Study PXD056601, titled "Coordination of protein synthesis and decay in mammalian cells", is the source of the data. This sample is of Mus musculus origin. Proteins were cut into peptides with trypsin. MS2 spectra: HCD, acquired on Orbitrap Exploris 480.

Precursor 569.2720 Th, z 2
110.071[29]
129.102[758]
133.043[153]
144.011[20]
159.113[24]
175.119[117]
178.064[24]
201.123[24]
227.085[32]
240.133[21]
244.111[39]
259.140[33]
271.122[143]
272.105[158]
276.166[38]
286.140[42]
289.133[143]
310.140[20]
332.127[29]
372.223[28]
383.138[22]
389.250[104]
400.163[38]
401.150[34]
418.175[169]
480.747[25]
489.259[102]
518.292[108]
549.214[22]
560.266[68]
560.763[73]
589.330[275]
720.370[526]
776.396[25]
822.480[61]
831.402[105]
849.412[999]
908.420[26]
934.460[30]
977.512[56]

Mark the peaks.
a1 = 133.043; y1 = 175.119; y2-NH3 = 259.140; b2-H2O = 271.122; b2-NH3 = 272.105; y2 = 276.166; b2 = 289.133; internal-EMA = 332.127; y3-NH3 = 372.223; y3 = 389.250; b3-H2O = 400.163; b3-NH3 = 401.150; b3 = 418.175; y8-NH3^2 = 480.747; y8^2 = 489.259; y4 = 518.292; b4 = 549.214; precursor-H2O^2 = 560.266; precursor-NH3^2 = 560.763; y5 = 589.330; y6 = 720.370; y7-H2O = 831.402; y7 = 849.412; y8 = 977.512

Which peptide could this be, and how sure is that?
C[+57.0215]KEMAELTR
Assignment confidence: 99%
Close rivals: -

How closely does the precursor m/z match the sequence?
That is an error of -2.1 ppm, since the calculated m/z is 569.2732.

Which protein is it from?
Spectrin beta chain, non-erythrocytic 1 (Sptbn1, Q62261), residues 831 to 839.

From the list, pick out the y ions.
y1, y2, y3, y4, y5, y6, y7 and y8.